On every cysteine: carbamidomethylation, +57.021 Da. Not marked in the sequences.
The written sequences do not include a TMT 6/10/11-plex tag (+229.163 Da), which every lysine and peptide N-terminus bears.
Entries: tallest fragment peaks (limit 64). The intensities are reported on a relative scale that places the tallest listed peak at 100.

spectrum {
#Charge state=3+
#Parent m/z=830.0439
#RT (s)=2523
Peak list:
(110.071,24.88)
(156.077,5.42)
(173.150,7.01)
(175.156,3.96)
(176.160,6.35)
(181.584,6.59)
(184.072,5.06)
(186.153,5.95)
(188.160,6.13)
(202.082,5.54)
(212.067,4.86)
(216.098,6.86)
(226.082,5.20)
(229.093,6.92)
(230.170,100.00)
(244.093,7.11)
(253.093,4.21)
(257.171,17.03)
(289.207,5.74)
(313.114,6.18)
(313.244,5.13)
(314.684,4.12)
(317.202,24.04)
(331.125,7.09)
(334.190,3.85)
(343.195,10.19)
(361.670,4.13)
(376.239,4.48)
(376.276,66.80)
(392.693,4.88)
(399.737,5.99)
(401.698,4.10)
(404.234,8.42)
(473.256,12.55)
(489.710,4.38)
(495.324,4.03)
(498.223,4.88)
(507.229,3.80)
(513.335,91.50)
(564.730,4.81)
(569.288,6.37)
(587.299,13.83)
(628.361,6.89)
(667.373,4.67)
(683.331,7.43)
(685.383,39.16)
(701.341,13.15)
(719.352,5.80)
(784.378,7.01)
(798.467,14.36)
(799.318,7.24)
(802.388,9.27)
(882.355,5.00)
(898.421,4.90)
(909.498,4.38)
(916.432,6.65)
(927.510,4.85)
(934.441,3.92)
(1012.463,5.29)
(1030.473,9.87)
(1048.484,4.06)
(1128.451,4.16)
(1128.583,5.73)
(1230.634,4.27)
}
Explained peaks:
mz,ion
376.276,y1 +K
513.335,y2 +H
257.171,y2^2
628.361,y3 +D
314.684,y3^2
685.383,y4 +G
343.195,y4^2
798.467,y5 +I
399.737,y5^2
927.510,y6 +E
1128.583,y8 +SN
317.202,b1 +S
404.234,b2 +S
799.318,b5 +S(ph)NN
1128.451,b8 +TNN
495.324,y2-H2O
667.373,y4-H2O
334.190,y4-H2O^2
909.498,y6-H2O
473.256,b3-H3PO4
587.299,b4-H3PO4
701.341,b5-H3PO4
802.388,b6-H3PO4
882.355,b6-H2O
916.432,b7-H3PO4
1030.473,b8-H3PO4
289.207,a1
376.239,a2
184.072,internal SN-H2O
202.082,internal SN
216.098,internal NT
226.082,internal NE-H2O
229.093,internal NN
244.093,internal NE
253.093,internal DH
313.114,internal SNE-H2O
331.125,internal SNE
110.071,H immonium
230.170,cleaved tag
Peptide: SSS(ph)NNTNNMTSNEIGDHK, fairly high, 95%
Modified residues: phosphorylation on S3
Formula: C90[13C]8H161N28[15N]2O41PS
Theoretical neutral mass: 2487.1103 Da
Mass error: -0.2 ppm
Share of listed intensity explained: 82%
Taxon: Plasmodium falciparum
Order not fixed by the main ion series: S3-N5, T6-N8, M9-T10, S11-N12

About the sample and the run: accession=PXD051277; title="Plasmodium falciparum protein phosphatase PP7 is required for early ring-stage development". This one is from Plasmodium falciparum 3D7. Sample details: strain: 3D7 DiCre PP7-HA:loxP; material: schizonts (saponin-lysed parasite pellet); medium: RPMI 1640 with Albumax II in human erythrocytes; extract: SMOAC phosphopeptide enrichment, basic reversed-phase fractionation; tmt channels: vehicle (DMSO) vs rapamycin-induced PP7 disruption, 5 each; fraction: fraction 4. Enzyme used for proteolysis: trypsin. Instrument: Orbitrap Eclipse (fragmentation by HCD).